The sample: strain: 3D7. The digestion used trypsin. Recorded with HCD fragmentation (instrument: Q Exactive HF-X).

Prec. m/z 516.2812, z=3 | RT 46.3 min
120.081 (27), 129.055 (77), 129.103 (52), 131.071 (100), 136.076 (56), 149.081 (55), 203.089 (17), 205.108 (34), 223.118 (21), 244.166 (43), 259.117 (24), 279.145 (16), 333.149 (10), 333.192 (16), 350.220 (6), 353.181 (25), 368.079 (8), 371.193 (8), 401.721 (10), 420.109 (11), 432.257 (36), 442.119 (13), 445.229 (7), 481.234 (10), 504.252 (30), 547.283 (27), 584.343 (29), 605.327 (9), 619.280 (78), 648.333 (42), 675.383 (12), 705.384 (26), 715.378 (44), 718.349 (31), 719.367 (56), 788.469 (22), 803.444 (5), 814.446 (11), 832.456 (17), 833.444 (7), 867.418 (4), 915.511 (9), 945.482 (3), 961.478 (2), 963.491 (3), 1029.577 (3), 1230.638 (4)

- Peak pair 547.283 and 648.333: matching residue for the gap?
  The observed gap, 101.050, agrees with the residue mass of threonine (T), 101.048.

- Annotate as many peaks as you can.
  333.19 -> y3 +ASR, 432.26 -> y4 +V, 547.28 -> y5 +D, 648.33 -> y6 +T, 719.37 -> y7 +A, 832.46 -> y8 +I, 963.49 -> y9 +M, 584.34 -> b6, 715.38 -> b7 +M, 814.45 -> y8-H2O, 945.48 -> y9-H2O

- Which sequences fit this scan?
  TGKSPIMIATDVASR (near certain, 99%)
Likely interfering peptide: LVHAHFPINSNIVDNNTR, 4+, precursor 516.02. Ions: 350.22 -> b3, 504.25 -> y4, 619.28 -> y5, 705.38 -> b6, 718.35 -> y6, 1230.64 -> b11